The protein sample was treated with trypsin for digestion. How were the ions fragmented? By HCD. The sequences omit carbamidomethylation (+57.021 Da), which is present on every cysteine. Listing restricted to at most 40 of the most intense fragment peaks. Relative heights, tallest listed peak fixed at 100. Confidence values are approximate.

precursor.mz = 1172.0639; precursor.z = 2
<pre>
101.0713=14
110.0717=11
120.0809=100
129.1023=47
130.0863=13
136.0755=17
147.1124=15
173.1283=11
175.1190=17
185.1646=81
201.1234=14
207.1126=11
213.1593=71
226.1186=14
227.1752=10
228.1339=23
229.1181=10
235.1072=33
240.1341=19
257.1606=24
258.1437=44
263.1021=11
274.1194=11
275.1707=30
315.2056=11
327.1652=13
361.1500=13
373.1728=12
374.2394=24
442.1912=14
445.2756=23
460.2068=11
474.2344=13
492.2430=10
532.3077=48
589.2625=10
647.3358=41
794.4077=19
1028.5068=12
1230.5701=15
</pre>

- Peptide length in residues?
  The peptide has 21 residues.

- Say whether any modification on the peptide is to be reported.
  Yes; deamidation on N16.

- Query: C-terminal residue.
  Residue: lysine (K).

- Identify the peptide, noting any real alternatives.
  VIFSGSLDFFSDSFFN[Deamidated]SAVQK (prob. 99%)

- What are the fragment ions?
  101.0713 is immonium Q; 120.0809 is immonium F; 129.1023 is y1-H2O; 130.0863 is y1-NH3; 147.1124 is y1; 173.1283 is SL-CO internal; 185.1646 is a2; 201.1234 is SL internal; 207.1126 is FS-CO internal; 213.1593 is b2; 228.1339 is VQ internal; 229.1181 is LD internal; 235.1072 is FS internal; 257.1606 is y2-H2O; 258.1437 is y2-NH3; 263.1021 is DF internal; 275.1707 is y2; 373.1728 is GSLD internal; 374.2394 is y3; 445.2756 is y4; 532.3077 is y5; 647.3358 is y6; 794.4077 is y7; 1028.5068 is y9; 1230.5701 is y11

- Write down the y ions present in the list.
  y1, y2, y3, y4, y5, y6, y7, y9 and y11.

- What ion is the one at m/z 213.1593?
  The signal at m/z 213.1593 corresponds to b2, namely the first 2 residues (VI), charge 1+.